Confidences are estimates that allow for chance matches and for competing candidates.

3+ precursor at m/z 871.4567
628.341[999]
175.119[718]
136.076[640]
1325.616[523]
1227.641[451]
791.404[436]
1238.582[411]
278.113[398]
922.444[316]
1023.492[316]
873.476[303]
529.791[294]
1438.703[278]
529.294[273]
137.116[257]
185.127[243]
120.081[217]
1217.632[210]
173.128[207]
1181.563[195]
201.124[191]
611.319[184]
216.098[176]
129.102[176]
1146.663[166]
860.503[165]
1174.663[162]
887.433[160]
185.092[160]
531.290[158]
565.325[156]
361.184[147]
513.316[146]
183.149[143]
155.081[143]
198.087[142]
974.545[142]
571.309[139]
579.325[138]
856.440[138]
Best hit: IRKDLYANTVLSGGTTMYPGIADR
Confidence in the match: near certain, 99%
Monoisotopic mass: 2611.3428 Da
Error: +2.1 ppm
Explained intensity: 73%
Order taken from the database: I1-D4, L5-A7, T9-V10, G14-T15, G20-I21, A22-D23
Peak labels: 628.341: y6, 175.119: y1, 136.076: imm(Y), 1325.616: y13, 791.404: y7, 1238.582: y12, 922.444: y8, 1023.492: y9, 529.791: b9-NH3^2+, 1438.703: y14, 529.294: b9-H2O^2+, 185.127: internal IA, 173.128: internal TV-CO, 1181.563: y11, 201.124: internal TV, 611.319: y6-NH3, 216.098: internal NT, 1146.663: a10, 860.503: b7, 1174.663: b10, 531.290: y5, 361.184: y3, 513.316: b4, 155.081: internal PG, 198.087: internal NT-H2O, 974.545: b8, 579.325: b10-NH3^2+

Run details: Source species: Homo sapiens. Sample conditions: material: breast tumour tissue (FFPE) spiked with super-SILAC mix. Tandem mass spectra were obtained by HCD.